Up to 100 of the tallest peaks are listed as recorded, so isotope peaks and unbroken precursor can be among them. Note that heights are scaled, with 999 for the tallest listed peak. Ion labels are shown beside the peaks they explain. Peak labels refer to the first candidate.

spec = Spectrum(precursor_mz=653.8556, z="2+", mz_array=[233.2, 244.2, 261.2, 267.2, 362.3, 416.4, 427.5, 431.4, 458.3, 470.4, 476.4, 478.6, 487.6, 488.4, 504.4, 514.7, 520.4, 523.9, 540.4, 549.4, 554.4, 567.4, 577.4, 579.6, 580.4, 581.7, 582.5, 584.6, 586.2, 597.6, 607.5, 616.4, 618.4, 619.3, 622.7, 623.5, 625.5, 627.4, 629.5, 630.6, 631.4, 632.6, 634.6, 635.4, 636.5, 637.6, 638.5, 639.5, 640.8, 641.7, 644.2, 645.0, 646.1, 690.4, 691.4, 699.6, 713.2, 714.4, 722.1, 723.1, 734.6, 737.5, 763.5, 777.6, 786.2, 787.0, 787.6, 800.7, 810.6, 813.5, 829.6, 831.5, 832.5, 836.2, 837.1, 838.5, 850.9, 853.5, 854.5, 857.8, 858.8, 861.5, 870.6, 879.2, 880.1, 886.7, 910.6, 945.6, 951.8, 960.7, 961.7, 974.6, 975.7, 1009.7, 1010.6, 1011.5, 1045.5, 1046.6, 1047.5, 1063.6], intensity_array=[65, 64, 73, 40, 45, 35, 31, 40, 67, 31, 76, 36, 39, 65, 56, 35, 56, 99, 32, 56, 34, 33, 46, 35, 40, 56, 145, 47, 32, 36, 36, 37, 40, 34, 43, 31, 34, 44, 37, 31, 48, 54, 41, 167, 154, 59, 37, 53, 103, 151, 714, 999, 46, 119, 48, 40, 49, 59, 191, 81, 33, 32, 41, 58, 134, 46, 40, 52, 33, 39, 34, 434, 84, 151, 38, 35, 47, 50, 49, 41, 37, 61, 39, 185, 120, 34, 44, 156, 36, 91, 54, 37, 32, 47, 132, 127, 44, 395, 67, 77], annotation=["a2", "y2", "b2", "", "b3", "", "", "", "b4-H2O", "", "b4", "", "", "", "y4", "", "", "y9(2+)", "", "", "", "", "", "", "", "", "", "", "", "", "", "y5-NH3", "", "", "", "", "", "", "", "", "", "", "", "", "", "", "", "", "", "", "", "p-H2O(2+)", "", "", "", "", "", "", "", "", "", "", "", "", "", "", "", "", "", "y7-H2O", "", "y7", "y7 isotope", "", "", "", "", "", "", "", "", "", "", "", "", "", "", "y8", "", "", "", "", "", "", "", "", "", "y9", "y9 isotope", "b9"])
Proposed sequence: FLTNPTEFLPK
P(correct): 0.99
Other candidates: none
PTMs: none | Elemental formula: C63H95N13O17 | Mass error: -0.2 ppm | Matched intensity: 34%

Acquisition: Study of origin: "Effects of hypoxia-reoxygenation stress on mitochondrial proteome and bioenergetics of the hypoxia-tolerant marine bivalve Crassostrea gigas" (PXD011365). Organism of origin: Magallana gigas. The sample: material: gill mitochondria; extract: phosphoprotein-enriched mitochondrial proteins. The enzyme used for digestion was trypsin. Fragment masses are of low resolution, good to about 0.5 m/z.